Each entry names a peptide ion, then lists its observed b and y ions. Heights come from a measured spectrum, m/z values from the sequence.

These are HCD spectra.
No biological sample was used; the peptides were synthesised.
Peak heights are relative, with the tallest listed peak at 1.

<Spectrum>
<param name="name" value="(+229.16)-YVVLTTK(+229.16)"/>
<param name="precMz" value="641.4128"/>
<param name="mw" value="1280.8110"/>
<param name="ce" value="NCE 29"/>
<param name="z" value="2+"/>
<peak_list>
<p x="376.28" intensity="0.410" ion="y1+"/>
<p x="393.23" intensity="0.910" ion="b1+"/>
<p x="477.32" intensity="0.300" ion="y2+"/>
<p x="492.30" intensity="0.980" ion="b2+"/>
<p x="578.37" intensity="0.830" ion="y3+"/>
<p x="591.37" intensity="0.920" ion="b3+"/>
<p x="691.46" intensity="1.000" ion="y4+"/>
<p x="704.45" intensity="0.630" ion="b4+"/>
<p x="790.52" intensity="1.000" ion="y5+"/>
<p x="805.50" intensity="0.240" ion="b5+"/>
<p x="889.59" intensity="0.810" ion="y6+"/>
</peak_list>
</Spectrum>

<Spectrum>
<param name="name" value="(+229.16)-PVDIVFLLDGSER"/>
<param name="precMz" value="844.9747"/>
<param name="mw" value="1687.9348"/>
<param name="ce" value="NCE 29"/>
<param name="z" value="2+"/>
<peak_list>
<p x="175.12" intensity="0.200" ion="y1+"/>
<p x="304.16" intensity="0.020" ion="y2+"/>
<p x="426.29" intensity="0.130" ion="b2+"/>
<p x="448.22" intensity="1.000" ion="y4+"/>
<p x="541.32" intensity="0.640" ion="b3+"/>
<p x="563.24" intensity="0.040" ion="y5+"/>
<p x="654.40" intensity="0.160" ion="b4+"/>
<p x="676.33" intensity="0.040" ion="y6+"/>
<p x="753.47" intensity="0.230" ion="b5+"/>
<p x="789.41" intensity="0.040" ion="y7+"/>
<p x="900.54" intensity="0.160" ion="b6+"/>
<p x="936.48" intensity="0.110" ion="y8+"/>
<p x="1013.62" intensity="0.160" ion="b7+"/>
<p x="1035.55" intensity="0.100" ion="y9+"/>
<p x="1126.71" intensity="0.070" ion="b8+"/>
<p x="1148.63" intensity="0.380" ion="y10+"/>
<p x="1241.73" intensity="0.420" ion="b9+"/>
<p x="1263.66" intensity="0.100" ion="y11+"/>
<p x="1298.76" intensity="0.020" ion="b10+"/>
<p x="1362.73" intensity="0.040" ion="y12+"/>
<p x="1385.79" intensity="0.020" ion="b11+"/>
<p x="1514.83" intensity="0.080" ion="b12+"/>
</peak_list>
</Spectrum>

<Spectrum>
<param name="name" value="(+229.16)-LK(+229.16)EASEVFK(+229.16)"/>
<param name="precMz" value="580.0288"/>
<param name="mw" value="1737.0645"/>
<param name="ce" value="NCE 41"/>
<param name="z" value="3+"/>
<peak_list>
<p x="343.25" intensity="0.250" ion="b1+"/>
<p x="350.76" intensity="0.110" ion="b2++"/>
<p x="376.28" intensity="0.560" ion="y1+"/>
<p x="415.28" intensity="0.540" ion="b3++"/>
<p x="450.80" intensity="0.240" ion="b4++"/>
<p x="494.32" intensity="0.300" ion="b5++"/>
<p x="523.34" intensity="0.690" ion="y2+"/>
<p x="558.84" intensity="1.000" ion="b6++"/>
<p x="608.37" intensity="0.270" ion="b7++"/>
<p x="622.41" intensity="0.310" ion="y3+"/>
<p x="681.91" intensity="0.070" ion="b8++"/>
<p x="698.42" intensity="0.150" ion="y8++"/>
<p x="700.51" intensity="0.050" ion="b2+"/>
<p x="751.46" intensity="0.120" ion="y4+"/>
<p x="829.55" intensity="0.080" ion="b3+"/>
<p x="838.49" intensity="0.190" ion="y5+"/>
<p x="900.59" intensity="0.050" ion="b4+"/>
<p x="909.52" intensity="0.150" ion="y6+"/>
<p x="987.62" intensity="0.060" ion="b5+"/>
<p x="1038.57" intensity="0.100" ion="y7+"/>
<p x="1116.67" intensity="0.190" ion="b6+"/>
<p x="1215.73" intensity="0.070" ion="b7+"/>
<p x="1362.80" intensity="0.020" ion="b8+"/>
<p x="1395.82" intensity="0.010" ion="y8+"/>
</peak_list>
</Spectrum>